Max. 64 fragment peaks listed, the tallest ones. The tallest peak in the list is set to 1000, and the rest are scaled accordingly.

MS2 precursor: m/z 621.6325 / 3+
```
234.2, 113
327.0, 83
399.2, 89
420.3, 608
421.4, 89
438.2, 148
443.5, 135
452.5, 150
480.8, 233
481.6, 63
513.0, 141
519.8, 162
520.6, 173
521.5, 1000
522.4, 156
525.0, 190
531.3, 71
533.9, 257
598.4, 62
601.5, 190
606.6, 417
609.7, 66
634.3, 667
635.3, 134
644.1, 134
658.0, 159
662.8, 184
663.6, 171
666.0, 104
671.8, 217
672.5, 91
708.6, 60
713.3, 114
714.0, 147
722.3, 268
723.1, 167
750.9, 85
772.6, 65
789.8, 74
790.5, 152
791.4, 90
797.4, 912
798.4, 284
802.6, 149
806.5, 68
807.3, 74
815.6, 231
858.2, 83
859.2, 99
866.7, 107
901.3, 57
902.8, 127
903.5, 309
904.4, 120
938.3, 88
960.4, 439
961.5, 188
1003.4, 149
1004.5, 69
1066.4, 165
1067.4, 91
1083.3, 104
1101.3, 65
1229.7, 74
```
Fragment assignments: 234.2: y2+ +SK, 420.3: y4+ +GE, 521.5: y5+ +T, 634.3: y6+ +I, 797.4: y7+ +Y, 399.2: y7++, 960.4: y8+ +Y, 480.8: y8++, 802.6: y14++, 866.7: y15++ +K, 790.5: b7+, 903.5: b8+ +I, 452.5: b8++, 1066.4: b9+ +Y, 533.9: b9++, 1229.7: b10+ +Y, 671.8: b11++ +I, 722.3: b12++ +T, 750.9: b13++ +G, 815.6: b14++ +E, 859.2: b15++ +S, 525.0: b9-H2O++, 606.6: b10-H2O++, 662.8: b11-H2O++, 713.3: b12-H2O++, 806.5: b14-H2O++, 421.4: y4+ iso1, 522.4: y5+ iso1, 635.3: y6+ iso1, 791.4: b7+ iso1, 798.4: y7+ iso1, 904.4: b8+ iso1, 961.5: y8+ iso1, 1067.4: b9+ iso1
Suggested sequence: MKEGQSEIYYITGESK
Assignment confidence: 99%
Runners-up: none
Chemical formula: C81H127N19O29S
Calculated monoisotopic mass: 1861.8768 Da
Error: -0.6 ppm
Explained intensity: 72%
Cleavages seen: 11 of 15
Measured neutral mass: 1861.876 Da
Stretches of unproven order: E3-E7

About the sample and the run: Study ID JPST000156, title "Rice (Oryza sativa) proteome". The sample is from Oryza sativa. Protein digestion was performed with trypsin. The instrument was LTQ Orbitrap. MS2 resolution: low (0.5 m/z tolerance).